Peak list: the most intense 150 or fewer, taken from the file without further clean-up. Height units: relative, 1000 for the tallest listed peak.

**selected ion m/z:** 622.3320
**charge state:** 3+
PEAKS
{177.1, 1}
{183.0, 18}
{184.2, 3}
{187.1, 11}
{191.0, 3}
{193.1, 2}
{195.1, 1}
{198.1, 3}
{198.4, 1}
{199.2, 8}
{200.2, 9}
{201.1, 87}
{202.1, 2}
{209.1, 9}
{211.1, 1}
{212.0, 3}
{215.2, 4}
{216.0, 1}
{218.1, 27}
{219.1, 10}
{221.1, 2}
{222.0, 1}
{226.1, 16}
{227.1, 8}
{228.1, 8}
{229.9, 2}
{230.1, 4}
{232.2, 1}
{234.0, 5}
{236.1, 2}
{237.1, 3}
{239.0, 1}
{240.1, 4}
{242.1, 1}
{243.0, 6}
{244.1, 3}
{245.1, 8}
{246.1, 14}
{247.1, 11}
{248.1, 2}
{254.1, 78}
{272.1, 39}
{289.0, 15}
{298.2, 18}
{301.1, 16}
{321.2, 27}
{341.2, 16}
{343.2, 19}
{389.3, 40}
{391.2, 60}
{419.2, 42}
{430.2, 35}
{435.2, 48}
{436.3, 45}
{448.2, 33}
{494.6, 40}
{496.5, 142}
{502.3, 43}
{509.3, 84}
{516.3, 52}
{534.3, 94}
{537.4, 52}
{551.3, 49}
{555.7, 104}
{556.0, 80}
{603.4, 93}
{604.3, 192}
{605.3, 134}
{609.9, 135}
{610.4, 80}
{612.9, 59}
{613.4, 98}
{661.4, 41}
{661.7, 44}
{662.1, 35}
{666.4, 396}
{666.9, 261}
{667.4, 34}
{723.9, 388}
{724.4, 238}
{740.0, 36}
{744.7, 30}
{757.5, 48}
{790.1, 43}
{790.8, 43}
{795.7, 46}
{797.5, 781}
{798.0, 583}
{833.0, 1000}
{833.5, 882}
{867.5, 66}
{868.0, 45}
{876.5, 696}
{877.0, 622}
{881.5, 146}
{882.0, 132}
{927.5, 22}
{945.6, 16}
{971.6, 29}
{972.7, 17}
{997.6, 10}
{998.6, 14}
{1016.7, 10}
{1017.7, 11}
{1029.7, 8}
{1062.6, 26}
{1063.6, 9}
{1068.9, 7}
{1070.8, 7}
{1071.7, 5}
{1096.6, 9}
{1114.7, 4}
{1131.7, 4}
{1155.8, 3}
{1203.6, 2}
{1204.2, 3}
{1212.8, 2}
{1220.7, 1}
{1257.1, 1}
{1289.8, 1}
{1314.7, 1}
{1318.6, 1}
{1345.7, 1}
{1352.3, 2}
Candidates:
1) ISAFDIRPGNILEYEK 0.99
Chemical formula: C85H133N21O26
Backbone bonds with an ion: 8 of 15
Protein: Elongation factor P (efp, A0A1E7YMT0)
Observed mass: 1863.974 Da
Residues the ladder does not order: P8-Y14, E15-K16
Marked peaks: 201.1: b2, 254.1: b3-H2O, 272.1: b3, 391.2: a4, 419.2: b4, 516.3: b5-H2O, 534.3: b5, 551.3: y4-NH3, 555.7: y14^3+, 609.9: y10^2+, 666.4: y11^2+, 723.9: y12^2+, 795.7: b14^2+, 797.5: y13^2+, 833.0: y14^2+, 867.5: y15-H2O^2+, 876.5: y15^2+, 1062.6: y9, 1063.6: y9 isotope

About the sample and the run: The analysed material came from Acidithiobacillus caldus. Sample conditions: material: planktonic cells. Protein cleavage by trypsin. Mass spectrometer: LTQ Orbitrap Elite. Fragments were measured at unit resolution, so match them within 0.5 m/z.